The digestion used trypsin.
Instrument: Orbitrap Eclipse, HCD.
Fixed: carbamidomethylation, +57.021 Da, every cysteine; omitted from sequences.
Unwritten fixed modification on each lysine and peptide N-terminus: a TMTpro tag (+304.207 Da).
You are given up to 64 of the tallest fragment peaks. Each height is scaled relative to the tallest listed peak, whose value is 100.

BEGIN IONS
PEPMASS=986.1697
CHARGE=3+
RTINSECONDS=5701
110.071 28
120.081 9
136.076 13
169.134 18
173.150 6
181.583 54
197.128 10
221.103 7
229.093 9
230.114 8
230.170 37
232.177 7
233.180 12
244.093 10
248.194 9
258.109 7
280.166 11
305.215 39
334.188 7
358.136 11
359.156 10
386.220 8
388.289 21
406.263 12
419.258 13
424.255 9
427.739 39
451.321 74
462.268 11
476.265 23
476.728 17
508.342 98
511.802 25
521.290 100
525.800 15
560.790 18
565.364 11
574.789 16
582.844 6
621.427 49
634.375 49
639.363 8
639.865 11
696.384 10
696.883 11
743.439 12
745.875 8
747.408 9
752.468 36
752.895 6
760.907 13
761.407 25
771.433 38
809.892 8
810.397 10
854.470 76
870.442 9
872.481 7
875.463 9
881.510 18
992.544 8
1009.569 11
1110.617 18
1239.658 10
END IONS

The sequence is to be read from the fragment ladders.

The precursor appears at m/z 986.1697 with charge 3+; its neutral mass is 2955.487 Da.

y series, reading in from the C-terminus, initial value water plus a proton (19.018):
y1 451.321: +432.303 = K(+304.21)
y2 508.342: +57.021 = G
y3 621.427: +113.085 = L/I
y4 752.468: +131.041 = M
y5 881.510: +129.042 = E
y6 1009.569: +128.059 = Q
y7 1110.617: +101.048 = T
y8 1239.658: +129.041 = E
From the end of the y ladder to the whole peptide (MH+): 1716.84 = an unresolved gap

Stepping through the b ions from the N-terminus, beginning from a proton (1.007):
b1 406.263: +405.256 = T with the terminal +304.21
b2 521.290: +115.027 = D
b3 634.375: +113.085 = L/I
b4 771.433: +137.058 = H

From b 771.433, y 1239.658 and the neutral mass: 946.41 = an unresolved gap

The steps fix TDLH[946.41]ETQEMLGK, where a mass stands for residues that they leave open. Each L may be isoleucine.

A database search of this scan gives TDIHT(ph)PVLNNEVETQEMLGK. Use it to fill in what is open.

T(ph)PVLNNEV weighs 946.416, for the gap of 946.41.
Whole peptide: calculated 2955.491 Da, measured 2955.487.

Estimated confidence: firm, 99%
Fragment ions: 521.290: b2+, 508.342: y2+, 854.470: b5-H3PO4+, 451.321: y1+, 621.427: y3+, 634.375: b3+, 305.215: intact tag, 427.739: b5-H3PO4++, 771.433: b4+, 752.468: y4+, 110.071: H immonium, 476.265: b6-H3PO4++, 881.510: y5+, 169.134: int. PV-CO, 1110.617: y7+, 476.728: b5++, 574.789: b7++, 525.800: b7-H3PO4++, 760.907: b11-H3PO4++, 743.439: a4+, 406.263: b1+, 358.136: int. NNE, 639.865: b9-H3PO4++ iso1, 1009.569: y6+, 696.883: b10-H3PO4++ iso1, 244.093: int. NE, 810.397: b11++ iso1, 359.156: int. ETQ, 1239.658: y8+, 197.128: int. PV, 696.384: b10-H3PO4++, 229.093: int. NN, 424.255: int. PVLN, 230.114: int. TQ, 809.892: b11++, 386.220: b4++, 639.363: b9-H3PO4++, 992.544: y6-NH3+, 258.109: int. QE